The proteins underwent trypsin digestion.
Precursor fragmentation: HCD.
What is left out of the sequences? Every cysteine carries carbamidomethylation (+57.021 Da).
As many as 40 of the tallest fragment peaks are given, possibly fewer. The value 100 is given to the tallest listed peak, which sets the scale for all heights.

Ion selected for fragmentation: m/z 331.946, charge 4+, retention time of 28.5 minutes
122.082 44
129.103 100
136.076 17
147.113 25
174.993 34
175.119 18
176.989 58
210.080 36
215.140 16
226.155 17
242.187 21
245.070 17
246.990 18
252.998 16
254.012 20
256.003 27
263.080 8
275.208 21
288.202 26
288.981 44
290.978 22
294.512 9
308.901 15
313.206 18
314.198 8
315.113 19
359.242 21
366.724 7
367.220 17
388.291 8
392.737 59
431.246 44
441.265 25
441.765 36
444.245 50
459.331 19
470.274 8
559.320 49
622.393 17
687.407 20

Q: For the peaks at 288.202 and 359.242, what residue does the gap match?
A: Between the peaks lies a gap of 71.040, matching alanine (A), for which the residue mass is 71.037.

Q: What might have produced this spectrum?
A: KLSDPPKAEAIR
Est. probability: 0.99

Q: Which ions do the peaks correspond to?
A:
y1: 175.119
b2: 242.187
y2: 288.202
y8 3+: 294.512
y3: 359.242
y7 2+: 392.737
y8 2+: 441.265
b4: 444.245
y4-H2O: 470.274
y5: 559.320
y6: 687.407